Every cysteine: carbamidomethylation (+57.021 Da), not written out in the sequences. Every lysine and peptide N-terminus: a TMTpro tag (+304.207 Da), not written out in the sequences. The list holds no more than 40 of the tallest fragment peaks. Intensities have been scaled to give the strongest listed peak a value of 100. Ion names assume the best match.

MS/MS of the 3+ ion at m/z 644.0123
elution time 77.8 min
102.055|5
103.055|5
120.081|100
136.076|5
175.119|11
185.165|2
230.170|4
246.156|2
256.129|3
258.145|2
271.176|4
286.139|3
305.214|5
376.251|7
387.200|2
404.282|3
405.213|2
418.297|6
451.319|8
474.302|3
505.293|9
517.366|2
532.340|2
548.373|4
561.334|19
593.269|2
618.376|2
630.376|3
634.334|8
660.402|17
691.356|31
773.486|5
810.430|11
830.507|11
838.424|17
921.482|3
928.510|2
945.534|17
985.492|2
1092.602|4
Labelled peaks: 175.119 y1 +R; 474.302 y4 +SVI; 561.334 y5 +S; 660.402 y6 +V; 773.486 y7 +L; 830.507 y8 +G; 945.534 y9 +N[+0.9840]; 1092.602 y10 +F; 376.251 b1 +A; 505.293 b2 +E; 634.334 b3 +E; 691.356 b4 +G; 838.424 b5 +F; 985.492 b6 +F; 271.176 y2-NH3; 928.510 y9-NH3; 810.430 a5; 286.139 N[+0.9840]GL internal; 102.055 immonium E; 120.081 immonium F; 305.214 whole tag
Match: AEEGFFN[+0.9840]GLVSSVIR - 0.99
Mods: deamidation on N7
Molecular formula: C81[13C]7H137N19[15N]2O27
Mass error: -0.9 ppm
Intensity explained: 82%
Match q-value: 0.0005
Observed mass: 1929.015 Da
Order not fixed by the main ion series: S12-I14

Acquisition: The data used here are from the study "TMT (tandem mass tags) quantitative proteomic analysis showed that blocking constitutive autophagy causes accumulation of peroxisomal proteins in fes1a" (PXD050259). Sample origin: Arabidopsis thaliana. The sample: material: seedlings; medium: MS solid medium. Proteolysis was carried out with trypsin. MS/MS on Q Exactive HF, fragmentation by HCD.